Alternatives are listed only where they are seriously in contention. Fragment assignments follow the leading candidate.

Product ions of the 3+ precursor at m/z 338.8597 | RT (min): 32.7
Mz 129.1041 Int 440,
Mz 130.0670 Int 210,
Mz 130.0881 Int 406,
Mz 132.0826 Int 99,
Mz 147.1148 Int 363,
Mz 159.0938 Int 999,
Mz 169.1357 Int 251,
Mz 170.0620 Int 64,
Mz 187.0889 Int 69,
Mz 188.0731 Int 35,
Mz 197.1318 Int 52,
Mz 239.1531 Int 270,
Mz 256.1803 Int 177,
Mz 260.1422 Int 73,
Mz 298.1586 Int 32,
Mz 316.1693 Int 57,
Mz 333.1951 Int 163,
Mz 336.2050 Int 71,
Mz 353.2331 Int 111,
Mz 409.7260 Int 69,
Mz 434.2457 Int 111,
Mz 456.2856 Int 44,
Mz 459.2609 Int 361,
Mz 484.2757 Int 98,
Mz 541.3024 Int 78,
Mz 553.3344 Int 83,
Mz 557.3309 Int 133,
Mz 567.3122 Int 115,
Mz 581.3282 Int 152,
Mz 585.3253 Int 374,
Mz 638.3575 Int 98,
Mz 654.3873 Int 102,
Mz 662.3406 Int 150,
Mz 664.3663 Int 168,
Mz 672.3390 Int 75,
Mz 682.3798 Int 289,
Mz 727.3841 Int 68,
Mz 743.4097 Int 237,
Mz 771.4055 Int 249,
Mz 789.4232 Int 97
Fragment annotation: y1-H2O = 129.1041 | y1-NH3 = 130.0881 | y1 = 147.1148 | immonium W = 159.0938 | a2 = 169.1357 | b2 = 197.1318 | internal-VR = 256.1803 | y2-NH3 = 316.1693 | y2 = 333.1951 | b3-NH3 = 336.2050 | b3 = 353.2331 | y6(2+) = 409.7260 | y3 = 434.2457 | y7(2+) = 459.2609 | internal-VRPM = 484.2757 | a5 = 553.3344 | b5 = 581.3282 | a6 = 654.3873 | y5 = 662.3406 | b6-H2O = 664.3663 | b6 = 682.3798
Putative IDs:
1. PVRPMTWK | near certain, 99%
Formula: C47H75N13O10S
Mass error: +9.1 ppm
Cleavages seen: 6 of 7
Taxon: Homo sapiens
Measured neutral mass: 1013.557 Da

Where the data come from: Organism of origin: Homo sapiens. Protein digestion was performed with trypsin. Fragmented using HCD.